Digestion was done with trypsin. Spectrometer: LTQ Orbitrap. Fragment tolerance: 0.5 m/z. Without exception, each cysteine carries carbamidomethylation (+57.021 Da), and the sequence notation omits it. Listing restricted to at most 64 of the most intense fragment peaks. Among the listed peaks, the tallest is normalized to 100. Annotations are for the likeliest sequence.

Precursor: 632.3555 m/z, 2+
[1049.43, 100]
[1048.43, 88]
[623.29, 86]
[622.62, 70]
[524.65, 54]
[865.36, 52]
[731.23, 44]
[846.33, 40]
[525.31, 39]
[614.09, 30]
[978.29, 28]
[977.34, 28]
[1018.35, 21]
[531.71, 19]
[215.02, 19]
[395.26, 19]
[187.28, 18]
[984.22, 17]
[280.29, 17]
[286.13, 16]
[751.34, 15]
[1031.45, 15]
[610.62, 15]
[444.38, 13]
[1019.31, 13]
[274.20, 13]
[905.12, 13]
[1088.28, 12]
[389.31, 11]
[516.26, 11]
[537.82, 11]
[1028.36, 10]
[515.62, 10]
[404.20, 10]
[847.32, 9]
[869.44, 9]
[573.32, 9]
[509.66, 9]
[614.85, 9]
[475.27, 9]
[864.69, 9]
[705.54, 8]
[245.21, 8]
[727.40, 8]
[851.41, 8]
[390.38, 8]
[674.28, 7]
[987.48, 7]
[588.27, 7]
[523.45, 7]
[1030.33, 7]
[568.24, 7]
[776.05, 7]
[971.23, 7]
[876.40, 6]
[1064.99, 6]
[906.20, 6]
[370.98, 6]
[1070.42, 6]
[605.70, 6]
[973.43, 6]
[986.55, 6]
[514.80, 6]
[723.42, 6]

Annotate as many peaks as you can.
m/z 280.29: y2+ +VR[+6.0201]
m/z 395.26: y3+ +D
m/z 751.34: y6+ +QVE
m/z 865.36: y7+ +N
m/z 978.29: y8+ +L
m/z 1049.43: y9+ +A
m/z 525.31: y9++
m/z 215.02: b2+ +TI
m/z 286.13: b3+ +A
m/z 869.44: b8+
m/z 1031.45: y9-H2O+
m/z 723.42: b7-NH3+
m/z 851.41: b8-H2O+
m/z 187.28: a2+

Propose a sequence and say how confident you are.
#1 TIALNQVEDVR[+6.0201], 0.99